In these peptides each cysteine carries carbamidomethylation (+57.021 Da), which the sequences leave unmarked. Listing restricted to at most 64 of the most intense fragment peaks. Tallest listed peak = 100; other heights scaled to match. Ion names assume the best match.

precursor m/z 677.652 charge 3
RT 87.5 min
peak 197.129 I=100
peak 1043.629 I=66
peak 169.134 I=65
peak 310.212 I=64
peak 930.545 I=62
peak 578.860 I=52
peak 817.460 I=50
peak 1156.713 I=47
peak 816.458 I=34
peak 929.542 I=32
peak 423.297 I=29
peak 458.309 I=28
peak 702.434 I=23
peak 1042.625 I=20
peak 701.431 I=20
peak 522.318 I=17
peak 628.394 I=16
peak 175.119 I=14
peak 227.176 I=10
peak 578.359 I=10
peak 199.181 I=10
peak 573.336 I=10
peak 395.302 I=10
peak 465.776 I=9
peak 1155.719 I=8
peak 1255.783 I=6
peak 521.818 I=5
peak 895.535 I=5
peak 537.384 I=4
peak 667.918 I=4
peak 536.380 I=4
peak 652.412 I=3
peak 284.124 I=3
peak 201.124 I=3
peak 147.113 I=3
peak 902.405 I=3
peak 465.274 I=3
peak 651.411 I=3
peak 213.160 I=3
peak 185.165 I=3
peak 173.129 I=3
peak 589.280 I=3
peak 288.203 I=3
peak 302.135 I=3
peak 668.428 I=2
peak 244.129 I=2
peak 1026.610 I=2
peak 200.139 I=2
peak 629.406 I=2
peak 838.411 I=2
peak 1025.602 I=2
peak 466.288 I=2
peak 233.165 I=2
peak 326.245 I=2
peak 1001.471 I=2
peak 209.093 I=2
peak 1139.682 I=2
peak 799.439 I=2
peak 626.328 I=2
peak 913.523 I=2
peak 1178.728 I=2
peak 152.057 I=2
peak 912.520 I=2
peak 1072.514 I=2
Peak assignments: 147.113: y1, 284.124: b3-H2O, 302.135: b3, 626.328: y5, 838.411: y7-CH4SO, 902.405: y7, 1001.471: y8, 1072.514: y9
Interpretation: [+42.0106]-TTGVTVNDEAVEM[+15.9949]FNAFK (prob. 90%)
Mods: acetylation on the N-terminus and oxidation on M13; Monoisotopic mass: 2029.9303 Da; Cleavages seen: 6 of 17

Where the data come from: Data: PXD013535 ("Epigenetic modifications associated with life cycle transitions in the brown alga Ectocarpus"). Sample from Ectocarpus siliculosus. Experimental condition: strain: Ec32; material: histones from isolated nuclei; extract: acid-extracted histones, SDS-PAGE gel band, protease digest. Protease: trypsin. Fragmentation by HCD; spectra measured on Q Exactive HF-X.